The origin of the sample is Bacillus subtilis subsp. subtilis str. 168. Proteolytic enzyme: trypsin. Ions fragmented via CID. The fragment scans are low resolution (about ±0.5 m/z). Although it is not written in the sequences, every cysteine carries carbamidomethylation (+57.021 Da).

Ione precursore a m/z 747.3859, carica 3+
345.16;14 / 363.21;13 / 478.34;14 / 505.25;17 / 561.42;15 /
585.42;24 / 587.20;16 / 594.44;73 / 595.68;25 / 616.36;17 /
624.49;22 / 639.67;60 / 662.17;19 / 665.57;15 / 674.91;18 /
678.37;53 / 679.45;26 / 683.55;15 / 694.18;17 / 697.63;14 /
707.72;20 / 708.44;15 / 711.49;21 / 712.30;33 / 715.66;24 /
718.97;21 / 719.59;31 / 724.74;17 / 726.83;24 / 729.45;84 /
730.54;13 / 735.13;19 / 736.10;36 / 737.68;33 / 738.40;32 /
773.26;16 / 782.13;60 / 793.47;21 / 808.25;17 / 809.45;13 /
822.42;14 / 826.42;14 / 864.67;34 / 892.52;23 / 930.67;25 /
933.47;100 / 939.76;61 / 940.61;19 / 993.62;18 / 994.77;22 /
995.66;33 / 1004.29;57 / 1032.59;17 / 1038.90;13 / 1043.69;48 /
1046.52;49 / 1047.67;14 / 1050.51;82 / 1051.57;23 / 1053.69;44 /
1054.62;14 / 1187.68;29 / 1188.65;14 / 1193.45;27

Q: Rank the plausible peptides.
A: (+26)-KGDSVVTIGGLHGTVDSIDESK
Confidence: 85%

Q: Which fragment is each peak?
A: [(363.21, "y3"), (478.34, "y4"), (594.44, "y11^2"), (624.49, "b13^2"), (674.91, "b14^2"), (678.37, "y6"), (715.66, "b15-H2O^2"), (724.74, "b15^2"), (782.13, "b16^2"), (793.47, "y7"), (826.42, "b8"), (864.67, "y17^2"), (892.52, "y8"), (930.67, "b19-H2O^2"), (939.76, "b19^2"), (993.62, "y9"), (1004.29, "b20^2"), (1032.59, "y10-H2O"), (1043.69, "y21^2"), (1050.51, "y10"), (1051.57, "y10 iso1"), (1053.69, "b11"), (1054.62, "b11 iso1"), (1187.68, "y11"), (1188.65, "y11 iso1")]

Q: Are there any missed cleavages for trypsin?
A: The enzyme failed to cut after K1, giving a count of 1.

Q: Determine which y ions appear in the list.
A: y3, y4, y6, y7, y8, y9, y10, y11, y17 and y21.